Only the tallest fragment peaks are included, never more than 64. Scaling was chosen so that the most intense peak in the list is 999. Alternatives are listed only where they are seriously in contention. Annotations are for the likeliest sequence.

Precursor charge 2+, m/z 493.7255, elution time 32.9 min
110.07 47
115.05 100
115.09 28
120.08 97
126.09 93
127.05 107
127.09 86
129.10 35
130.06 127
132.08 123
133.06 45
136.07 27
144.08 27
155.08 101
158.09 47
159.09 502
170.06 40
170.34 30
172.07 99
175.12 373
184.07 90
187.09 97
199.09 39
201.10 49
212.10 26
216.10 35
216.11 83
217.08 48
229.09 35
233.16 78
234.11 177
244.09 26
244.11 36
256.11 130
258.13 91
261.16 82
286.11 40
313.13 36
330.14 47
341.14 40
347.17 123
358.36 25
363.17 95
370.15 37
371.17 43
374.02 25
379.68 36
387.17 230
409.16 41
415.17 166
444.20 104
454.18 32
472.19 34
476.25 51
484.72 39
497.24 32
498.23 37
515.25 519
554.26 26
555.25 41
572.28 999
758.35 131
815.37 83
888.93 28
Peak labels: 572.28 (y6), 515.25 (y5), 159.09 (immonium W), 175.12 (y1), 387.17 (a5), 415.17 (b5), 758.35 (y7), 347.17 (y3), 444.20 (a6), 155.08 (int(GP)), 115.05 (b2), 172.07 (b3), 258.13 (y5²⁺), 127.09 (int(GP-CO)), 216.11 (int(GW-CO)), 815.37 (y8), 201.10 (a4), 158.09 (y1-NH3), 330.14 (y3-NH3), 371.17 (y7-NH3²⁺), 555.25 (y6-NH3), 341.14 (int(PAGD)), 484.72 (precursor-H2O²⁺), 498.23 (y5-NH3), 244.11 (int(GW)), 379.68 (y7²⁺), 229.09 (b4), 472.19 (b6), 454.18 (b6-H2O), 497.24 (y5-H2O), 554.26 (y6-H2O), 244.09 (int(AGD))
Top hit: GGGGWGPAGDR
Match probability: 0.99
Elemental formula: C41H59N15O14
Calculated monoisotopic mass: 985.4366 Da
Error: -0.1 ppm
Intensity explained: 69%
Bonds covered: 7 of 10
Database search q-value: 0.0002
Order not shown by the fragments: P7-A8, G9-D10

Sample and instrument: Species sampled: Brugia malayi. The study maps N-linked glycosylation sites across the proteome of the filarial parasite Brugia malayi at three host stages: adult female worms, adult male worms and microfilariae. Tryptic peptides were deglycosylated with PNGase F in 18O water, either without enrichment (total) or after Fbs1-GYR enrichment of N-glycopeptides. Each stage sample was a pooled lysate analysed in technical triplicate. Proteolysis was carried out with trypsin. Spectra from Q Exactive, fragmentation method HCD.